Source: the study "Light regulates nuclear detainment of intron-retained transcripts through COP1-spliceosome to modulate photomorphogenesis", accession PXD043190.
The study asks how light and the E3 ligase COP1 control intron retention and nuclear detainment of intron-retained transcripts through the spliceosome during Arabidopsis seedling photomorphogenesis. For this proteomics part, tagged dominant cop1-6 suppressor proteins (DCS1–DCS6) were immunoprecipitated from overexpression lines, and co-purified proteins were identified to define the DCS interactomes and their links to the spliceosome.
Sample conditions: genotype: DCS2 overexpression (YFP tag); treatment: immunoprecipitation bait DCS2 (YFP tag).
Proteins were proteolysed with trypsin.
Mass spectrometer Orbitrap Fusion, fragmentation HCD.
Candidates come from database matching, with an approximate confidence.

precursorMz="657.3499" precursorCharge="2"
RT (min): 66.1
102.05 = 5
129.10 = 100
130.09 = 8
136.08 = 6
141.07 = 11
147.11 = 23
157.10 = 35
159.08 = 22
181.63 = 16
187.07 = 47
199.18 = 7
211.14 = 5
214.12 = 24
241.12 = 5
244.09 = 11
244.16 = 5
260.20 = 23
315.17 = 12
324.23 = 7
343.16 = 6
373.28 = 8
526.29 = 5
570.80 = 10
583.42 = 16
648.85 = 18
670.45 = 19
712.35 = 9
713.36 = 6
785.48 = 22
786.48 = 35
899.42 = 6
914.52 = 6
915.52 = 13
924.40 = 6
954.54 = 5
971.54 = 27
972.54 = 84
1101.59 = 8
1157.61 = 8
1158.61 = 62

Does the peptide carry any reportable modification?
No, none to report.

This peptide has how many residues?
It contains 13 residues.

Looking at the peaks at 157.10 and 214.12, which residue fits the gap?
Gap 57.02: glycine (G), residue mass 57.02.

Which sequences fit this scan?
GVGEGEDSPLLLK
Confidence in the match: 99%

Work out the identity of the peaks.
y1 = 147.11 | y2 = 260.20 | y3 = 373.28 | y5 = 583.42 | y6 = 670.45 | y7 = 785.48 | y8 = 914.52 | y9 = 971.54 | y11 = 1157.61 | b2 = 157.10 | b3 = 214.12 | b4 = 343.16 | y1-NH3 = 130.09 | a2 = 129.10 | a4 = 315.17 | p-NH3²⁺ = 648.85 | GE-CO internal = 159.08 | GE internal = 187.07 | PL internal = 211.14 | GEG internal = 244.09 | PLL internal = 324.23 | imm E = 102.05

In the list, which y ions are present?
y1, y2, y3, y5, y6, y7, y8, y9 and y11.

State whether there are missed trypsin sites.
None present.

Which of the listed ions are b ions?
b2, b3 and b4.

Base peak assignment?
Peak at m/z 129.10, assigned a2: the first 2 residues (GV), charge 1+, minus CO.